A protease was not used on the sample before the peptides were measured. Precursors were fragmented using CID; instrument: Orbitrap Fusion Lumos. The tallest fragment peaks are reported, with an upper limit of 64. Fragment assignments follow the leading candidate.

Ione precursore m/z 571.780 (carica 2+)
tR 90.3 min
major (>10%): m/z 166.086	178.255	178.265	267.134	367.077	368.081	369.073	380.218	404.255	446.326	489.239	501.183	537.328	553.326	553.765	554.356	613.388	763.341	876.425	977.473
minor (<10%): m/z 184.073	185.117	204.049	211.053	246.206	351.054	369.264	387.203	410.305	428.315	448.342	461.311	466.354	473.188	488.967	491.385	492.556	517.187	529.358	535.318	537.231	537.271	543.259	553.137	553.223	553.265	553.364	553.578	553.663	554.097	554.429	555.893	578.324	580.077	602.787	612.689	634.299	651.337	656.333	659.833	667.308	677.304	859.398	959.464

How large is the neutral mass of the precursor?
Taking the proton mass 1.00728 off the m/z and then multiplying by 2 gives 1141.545 Da.

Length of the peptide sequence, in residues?
It has 9 residues.

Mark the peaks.
166.09: y1
267.13: y2
380.22: y3
634.30: b5
656.33: y5
763.34: b6
859.40: b7-NH3
876.43: b7
959.46: b8-H2O
977.47: b8

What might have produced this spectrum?
1. NPFQFEITF [very strong]